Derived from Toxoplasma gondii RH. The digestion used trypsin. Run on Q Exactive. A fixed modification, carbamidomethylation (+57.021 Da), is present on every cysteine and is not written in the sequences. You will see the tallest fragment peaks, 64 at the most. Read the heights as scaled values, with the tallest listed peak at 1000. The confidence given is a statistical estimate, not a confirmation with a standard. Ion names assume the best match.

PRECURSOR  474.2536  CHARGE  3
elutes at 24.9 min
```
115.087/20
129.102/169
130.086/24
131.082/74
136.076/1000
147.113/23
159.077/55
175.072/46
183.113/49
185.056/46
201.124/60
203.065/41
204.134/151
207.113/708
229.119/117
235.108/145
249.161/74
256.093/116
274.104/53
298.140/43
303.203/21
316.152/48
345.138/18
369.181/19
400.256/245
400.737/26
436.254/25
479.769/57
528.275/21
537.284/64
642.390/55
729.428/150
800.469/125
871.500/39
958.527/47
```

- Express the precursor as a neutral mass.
  1419.739 Da, calculated as (m/z − 1.00728) × 3.

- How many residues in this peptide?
  A total of 14 residues.

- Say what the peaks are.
  y1-H2O (129.102), y1-NH3 (130.086), int SA-CO (131.082), immonium Y (136.076), y1 (147.113), int SA (159.077), int DS-CO (175.072), int DS-H2O (185.056), int LD-CO (201.124), int DS (203.065), y2 (204.134), a2 (207.113), int LD (229.119), b2 (235.108), int DSA-H2O (256.093), int DSA (274.104), int LDS-H2O (298.140), y3 (303.203), int LDS (316.152), int DSAA (345.138), y4 (400.256), y8++ (400.737), y9++ (436.254), y10++ (479.769), y11-H2O++ (528.275), y11++ (537.284), y6 (642.390), y7 (729.428), y8 (800.469), y9 (871.500), y10 (958.527)

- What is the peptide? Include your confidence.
  1) AYLDSAASNKPVGK (0.99)

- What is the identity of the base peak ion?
  m/z 136.076 is assigned as immonium Y, that is, the immonium ion of tyrosine.

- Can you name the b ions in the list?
  b2.